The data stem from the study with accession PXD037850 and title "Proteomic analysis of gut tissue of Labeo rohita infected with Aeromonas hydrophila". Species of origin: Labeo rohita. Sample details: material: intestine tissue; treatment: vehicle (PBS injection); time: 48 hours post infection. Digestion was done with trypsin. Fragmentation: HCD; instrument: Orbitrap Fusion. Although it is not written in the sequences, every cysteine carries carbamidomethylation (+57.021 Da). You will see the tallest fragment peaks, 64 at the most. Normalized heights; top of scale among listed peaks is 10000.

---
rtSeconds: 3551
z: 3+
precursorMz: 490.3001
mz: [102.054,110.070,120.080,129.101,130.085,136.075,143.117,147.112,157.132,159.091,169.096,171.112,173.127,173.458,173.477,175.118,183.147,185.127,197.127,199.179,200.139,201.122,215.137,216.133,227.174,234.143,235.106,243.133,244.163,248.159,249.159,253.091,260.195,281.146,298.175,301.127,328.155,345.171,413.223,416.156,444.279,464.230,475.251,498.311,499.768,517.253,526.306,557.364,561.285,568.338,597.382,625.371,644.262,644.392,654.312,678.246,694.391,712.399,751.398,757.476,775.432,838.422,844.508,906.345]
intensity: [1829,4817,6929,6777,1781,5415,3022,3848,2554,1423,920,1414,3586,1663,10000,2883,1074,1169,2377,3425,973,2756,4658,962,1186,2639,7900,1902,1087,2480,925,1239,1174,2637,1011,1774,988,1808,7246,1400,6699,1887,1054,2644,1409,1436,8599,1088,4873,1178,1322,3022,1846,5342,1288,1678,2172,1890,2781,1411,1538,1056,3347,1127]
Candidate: RGQALVSLSLPVTK
How sure: near certain, 99%
Mods: none | Calculated mass: 1467.8773 Da | Share of listed intensity explained: 35% | Cleavages seen: 9 of 13
Fragment annotation: [(129.101, "y1-H2O"), (130.085, "y1-NH3"), (147.112, "y1"), (248.159, "y2"), (298.175, "int SLP"), (413.223, "b4"), (444.279, "y4"), (498.311, "a5"), (526.306, "b5"), (557.364, "y5"), (597.382, "a6"), (625.371, "b6"), (644.392, "y6"), (694.391, "b7-H2O"), (712.399, "b7"), (757.476, "y7"), (844.508, "y8")]